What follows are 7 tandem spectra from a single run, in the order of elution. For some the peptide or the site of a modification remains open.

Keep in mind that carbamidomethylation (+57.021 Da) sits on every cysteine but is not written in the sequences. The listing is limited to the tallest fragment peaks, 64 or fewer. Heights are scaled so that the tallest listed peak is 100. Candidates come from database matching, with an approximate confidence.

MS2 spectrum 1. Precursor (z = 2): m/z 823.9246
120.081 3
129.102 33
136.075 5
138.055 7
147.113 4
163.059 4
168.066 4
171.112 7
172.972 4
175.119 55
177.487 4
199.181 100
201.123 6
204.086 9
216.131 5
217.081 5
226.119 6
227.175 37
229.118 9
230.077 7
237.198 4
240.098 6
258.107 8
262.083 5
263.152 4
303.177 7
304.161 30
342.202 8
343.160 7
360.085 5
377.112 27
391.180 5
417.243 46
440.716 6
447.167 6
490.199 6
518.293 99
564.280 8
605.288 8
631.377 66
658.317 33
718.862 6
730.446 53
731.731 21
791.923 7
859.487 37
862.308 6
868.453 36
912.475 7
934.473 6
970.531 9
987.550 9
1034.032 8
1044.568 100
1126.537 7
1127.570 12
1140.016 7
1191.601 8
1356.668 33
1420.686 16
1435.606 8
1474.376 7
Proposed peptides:
1) IIDNM(ox)GQEVITLER	near certain
Formula: C69H119N19O25S | Organism: Homo sapiens | Residues the ladder does not order: none
Identified fragments:
175.119 y1
199.181 a2
201.123 int ID-CO
227.175 b2
229.118 int ID
230.077 int DN
240.098 int QE-H2O
258.107 int QE
262.083 int NM(ox)
304.161 y2
342.202 b3
343.160 int IDN
377.112 int DNM(ox)
417.243 y3
447.167 int NM(ox)GQ
490.199 int IDNM(ox)
518.293 y4
631.377 y5
730.446 y6
791.923 prec-CH4SO++
859.487 y7
987.550 y8
1044.568 y9
1191.601 y10
1356.668 y12-CH4SO

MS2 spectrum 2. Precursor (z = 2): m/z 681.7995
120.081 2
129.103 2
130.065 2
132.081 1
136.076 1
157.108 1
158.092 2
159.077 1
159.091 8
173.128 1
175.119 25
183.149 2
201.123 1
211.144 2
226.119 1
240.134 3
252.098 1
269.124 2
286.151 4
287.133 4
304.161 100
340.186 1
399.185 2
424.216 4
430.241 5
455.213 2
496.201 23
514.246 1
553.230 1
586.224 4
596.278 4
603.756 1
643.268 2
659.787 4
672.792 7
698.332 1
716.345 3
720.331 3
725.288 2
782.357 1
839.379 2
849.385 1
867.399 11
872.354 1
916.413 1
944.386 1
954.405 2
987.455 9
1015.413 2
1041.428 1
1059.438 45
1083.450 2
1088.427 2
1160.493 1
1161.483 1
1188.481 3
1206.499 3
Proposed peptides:
1) GTVTDFPGFDER and a sodium ion in place of a proton (+21.982 Da), position not fixed by the fragments	very likely
Organism: Homo sapiens
Identified fragments:
120.081 imm F
157.108 y1-H2O
158.092 y1-NH3
159.077 b2
173.128 int TV-CO
175.119 y1
201.123 int TV
240.134 b3-H2O
286.151 y2-H2O
287.133 y2-NH3
304.161 y2
496.201 b5
553.230 y9++
643.268 b6
672.792 prec-H2O++
720.331 y6
849.385 y7-H2O
867.399 y7
1041.428 b10-H2O
1059.438 b10
1088.427 y9-NH3
1160.493 a11
1188.481 b11

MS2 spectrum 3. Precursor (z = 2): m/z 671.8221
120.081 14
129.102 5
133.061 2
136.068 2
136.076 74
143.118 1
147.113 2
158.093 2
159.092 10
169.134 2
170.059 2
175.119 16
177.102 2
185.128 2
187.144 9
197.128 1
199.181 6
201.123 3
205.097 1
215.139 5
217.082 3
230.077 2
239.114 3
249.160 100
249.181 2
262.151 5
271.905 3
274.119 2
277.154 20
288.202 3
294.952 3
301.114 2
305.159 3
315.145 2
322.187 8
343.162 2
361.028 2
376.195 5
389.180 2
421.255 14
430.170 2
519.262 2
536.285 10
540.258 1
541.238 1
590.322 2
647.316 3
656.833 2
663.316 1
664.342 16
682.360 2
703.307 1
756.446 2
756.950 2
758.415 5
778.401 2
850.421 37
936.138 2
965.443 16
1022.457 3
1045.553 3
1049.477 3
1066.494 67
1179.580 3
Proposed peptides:
1) YITDWQN(deam)VFR	near certain
Formula: C63H87N15O18 | Residues the ladder does not order: none
Identified fragments:
120.081 imm F
136.076 imm Y
158.093 y1-NH3
159.092 imm W
175.119 y1
187.144 int IT-CO
197.128 int IT-H2O
215.139 int IT
217.082 int TD
249.160 a2
277.154 b2
305.159 y2-NH3
315.145 int WQ
322.187 y2
343.162 int QN(deam)V
421.255 y3
430.170 int DWQ
536.285 y4
647.316 y5-NH3
663.316 prec-NH3++
664.342 y5
850.421 y6
965.443 y7
1049.477 y8-NH3
1066.494 y8
1179.580 y9

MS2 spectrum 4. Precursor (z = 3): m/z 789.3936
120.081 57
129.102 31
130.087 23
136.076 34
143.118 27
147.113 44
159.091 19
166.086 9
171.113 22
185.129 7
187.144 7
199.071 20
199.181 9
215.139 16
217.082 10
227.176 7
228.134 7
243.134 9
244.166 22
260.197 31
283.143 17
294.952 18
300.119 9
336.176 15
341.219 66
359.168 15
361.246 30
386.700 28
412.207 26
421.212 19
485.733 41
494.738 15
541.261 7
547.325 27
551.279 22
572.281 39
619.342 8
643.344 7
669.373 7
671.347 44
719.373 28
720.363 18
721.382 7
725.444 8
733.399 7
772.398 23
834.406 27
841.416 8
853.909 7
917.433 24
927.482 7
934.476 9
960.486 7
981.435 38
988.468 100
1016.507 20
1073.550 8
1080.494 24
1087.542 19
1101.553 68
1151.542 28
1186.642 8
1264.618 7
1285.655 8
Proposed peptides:
1) RSDNVVTSELLAVM(ox)DGDWTLK with an M+1 precursor	near certain
Formula: C101H165N27O36S | Organism: Homo sapiens | Residues the ladder does not order: R1-D3, N4-V5, S8-E9, G16-D17
Identified fragments:
129.102 y1-H2O
130.087 y1-NH3
143.118 int AV-CO
147.113 y1
159.091 imm W
171.113 int AV
185.129 int LA
187.144 int TL-CO
199.071 int SE-H2O
199.181 int LL-CO
215.139 int TL
217.082 int SE
227.176 int LL
243.134 int EL
260.197 y2
336.176 b6++
359.168 b3
361.246 y3
386.700 b7++
421.212 b8-H2O++
485.733 b9-H2O++
494.738 b9++
547.325 y4
551.279 b10++
572.281 b5
643.344 b12++
671.347 b6
719.373 y6
772.398 b7
834.406 y7
841.416 b8-H2O
917.433 y8-CH4SO
981.435 y8
988.468 b9
1016.507 y9-CH4SO
1080.494 y9
1087.542 y10-CH4SO
1101.553 b10
1151.542 y10
1264.618 y11
1285.655 b12

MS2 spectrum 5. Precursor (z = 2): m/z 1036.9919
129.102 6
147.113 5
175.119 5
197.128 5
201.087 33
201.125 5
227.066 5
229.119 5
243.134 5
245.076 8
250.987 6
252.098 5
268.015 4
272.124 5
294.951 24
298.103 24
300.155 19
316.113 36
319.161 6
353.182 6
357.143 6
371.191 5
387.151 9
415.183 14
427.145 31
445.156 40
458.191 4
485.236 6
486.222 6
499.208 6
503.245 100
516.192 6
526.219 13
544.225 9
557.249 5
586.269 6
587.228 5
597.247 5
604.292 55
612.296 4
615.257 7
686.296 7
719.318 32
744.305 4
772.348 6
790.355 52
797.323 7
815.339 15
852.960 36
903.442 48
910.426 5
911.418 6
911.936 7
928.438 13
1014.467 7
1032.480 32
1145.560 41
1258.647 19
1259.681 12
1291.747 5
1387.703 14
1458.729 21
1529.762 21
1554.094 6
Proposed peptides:
1) EDAQ(deam)VAAEILEIADTPSGDK	near certain
Formula: C87H141N21O37 | Residues the ladder does not order: E1-D2, P16-S17, G18-D19
Identified fragments:
129.102 y1-H2O
147.113 y1
201.087 int AQ(deam)
201.125 int Q(deam)V-CO
227.066 b2-H2O
229.119 int Q(deam)V
243.134 int EI
245.076 b2
272.124 int AAE
298.103 b3-H2O
300.155 int AQ(deam)V
316.113 b3
319.161 y3
371.191 int AQ(deam)VA
415.183 int DAQ(deam)V
427.145 b4-H2O
445.156 b4
485.236 y5-H2O
486.222 y5-NH3
503.245 y5
526.219 b5-H2O
544.225 b5
597.247 b6-H2O
604.292 y6
615.257 b6
686.296 b7
719.318 y7
772.348 y8-H2O
790.355 y8
797.323 b8-H2O
815.339 b8
903.442 y9
1014.467 y10-H2O
1032.480 y10
1145.560 y11
1258.647 y12
1387.703 y13
1458.729 y14
1529.762 y15

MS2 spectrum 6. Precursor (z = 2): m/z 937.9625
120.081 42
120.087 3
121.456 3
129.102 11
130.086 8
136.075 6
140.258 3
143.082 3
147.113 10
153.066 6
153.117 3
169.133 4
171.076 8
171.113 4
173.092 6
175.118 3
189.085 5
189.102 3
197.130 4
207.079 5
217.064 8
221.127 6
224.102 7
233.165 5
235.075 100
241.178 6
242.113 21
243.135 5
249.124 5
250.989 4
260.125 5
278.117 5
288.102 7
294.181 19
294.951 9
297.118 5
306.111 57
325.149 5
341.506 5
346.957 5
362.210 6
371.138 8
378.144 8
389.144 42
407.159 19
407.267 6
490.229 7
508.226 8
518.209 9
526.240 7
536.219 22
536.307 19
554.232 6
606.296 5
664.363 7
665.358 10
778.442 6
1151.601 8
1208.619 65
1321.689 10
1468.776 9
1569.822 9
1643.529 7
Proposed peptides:
1) M(ox)SATFIGNSTAIQ(deam)ELFK	very likely
2) M(ox)SATFIGN(deam)STAIQELFK	long shot
The site of the modification is ambiguous.
Formula: C83H131N19O28S | Residues the ladder does not order: M1-S2, N8-A11
Identified fragments, taking the likeliest candidate:
120.081 imm F
129.102 y1-H2O
130.086 y1-NH3
147.113 y1
171.076 b2-CH4SO
171.113 int IG
173.092 int AT
189.085 int ST
207.079 a2
217.064 b2-H2O
221.127 int TF-CO
235.075 b2
242.113 b3-CH4SO
243.135 int IQ(deam)
249.124 int TF
260.125 int SAT
278.117 a3
288.102 b3-H2O
294.181 y2
306.111 b3
362.210 int TFI
389.144 b4-H2O
407.159 b4
407.267 y3
490.229 b5-CH4SO
536.219 b5-H2O
536.307 y4
554.232 b5
665.358 y5
778.442 y6
1151.601 y10
1208.619 y11
1321.689 y12
1468.776 y13
1569.822 y14

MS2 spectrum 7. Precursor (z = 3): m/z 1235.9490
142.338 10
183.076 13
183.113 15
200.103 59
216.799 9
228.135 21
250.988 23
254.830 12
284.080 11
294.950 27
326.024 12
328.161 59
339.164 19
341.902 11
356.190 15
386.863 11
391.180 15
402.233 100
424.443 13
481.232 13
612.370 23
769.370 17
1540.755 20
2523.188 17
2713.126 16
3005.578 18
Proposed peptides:
1) AQQVQAPVELYSDWLTVGHVDEFM(ox)SFVPIPGTK with an M+1 precursor	toss-up
Identified fragments:
183.076 b2-NH3
200.103 b2
228.135 int QV
328.161 b3
356.190 int QQV
402.233 y4
612.370 y6

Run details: Organisms in this study: Homo sapiens and Mus musculus. The study develops and quality-controls protocols for separating extracellular vesicles from human and mouse brain tissue and from human cerebrospinal fluid, characterising them biophysically and by proteomics. This deposited run covers the proteome of extracellular vesicles isolated from human cerebrospinal fluid. CSF EVs isolated with MagCapture Exosome Isolation Kit PS; short SDS-PAGE run, in-gel trypsin digestion; NanoAcquity nanoLC on Magic C18AQ, 60 min gradient; Q Exactive positive ESI, top-10 DDA HCD. Conditions of this sample: material: cerebrospinal fluid extracellular vesicles; extract: phosphatidylserine affinity capture (MagCapture), in-gel digestion. The peptides result from digestion with trypsin. The instrument in this experiment was Q Exactive HF; ions were fragmented by HCD.